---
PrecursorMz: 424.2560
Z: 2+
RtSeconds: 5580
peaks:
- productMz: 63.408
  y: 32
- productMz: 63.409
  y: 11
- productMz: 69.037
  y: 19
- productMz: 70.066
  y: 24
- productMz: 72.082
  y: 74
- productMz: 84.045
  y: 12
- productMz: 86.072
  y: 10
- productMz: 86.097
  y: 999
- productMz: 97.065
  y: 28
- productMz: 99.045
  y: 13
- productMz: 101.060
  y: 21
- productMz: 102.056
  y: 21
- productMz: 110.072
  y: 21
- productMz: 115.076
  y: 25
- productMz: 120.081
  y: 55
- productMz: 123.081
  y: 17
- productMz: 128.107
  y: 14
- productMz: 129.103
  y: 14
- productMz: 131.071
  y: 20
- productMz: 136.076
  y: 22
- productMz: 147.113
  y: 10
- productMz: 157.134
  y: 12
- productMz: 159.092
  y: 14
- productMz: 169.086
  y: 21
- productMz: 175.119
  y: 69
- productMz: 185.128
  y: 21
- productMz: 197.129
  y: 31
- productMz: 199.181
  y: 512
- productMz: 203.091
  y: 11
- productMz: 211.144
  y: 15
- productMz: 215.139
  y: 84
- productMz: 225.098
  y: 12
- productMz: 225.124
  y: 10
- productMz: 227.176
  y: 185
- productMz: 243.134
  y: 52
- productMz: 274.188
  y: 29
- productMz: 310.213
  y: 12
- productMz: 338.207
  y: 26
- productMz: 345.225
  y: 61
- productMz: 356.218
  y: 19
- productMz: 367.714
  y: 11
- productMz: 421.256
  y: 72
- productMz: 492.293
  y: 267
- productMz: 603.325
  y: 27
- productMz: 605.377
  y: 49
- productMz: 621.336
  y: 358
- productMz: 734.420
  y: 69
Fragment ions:
175.119	y1
345.225	y3
492.293	y4
621.336	y5
734.420	y6
367.714	y6++
227.176	b2
356.218	b3
603.325	y5-H2O
338.207	b3-H2O
199.181	a2
215.139	internal-LE-CO
225.124	internal-LE-H2O
243.134	internal-LE
84.045	imm E-H2O
86.097	imm L/I
102.056	imm E
120.081	imm F
First choice: LLEFGLR 0.95
Modifications: none
Calculated monoisotopic mass: 846.4963 Da
Intensity explained: 81%
Bond coverage: 5 of 6
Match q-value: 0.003
Source protein: Nicotinate phosphoribosyltransferase (Naprt, Q9VQX4)
Protein positions: 177-183
Organism: Drosophila melanogaster
Precursor neutral mass: 846.497 Da

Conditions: Species sampled: Drosophila melanogaster. enzyme=trypsin. Spectra were recorded on Q Exactive Plus using HCD fragmentation.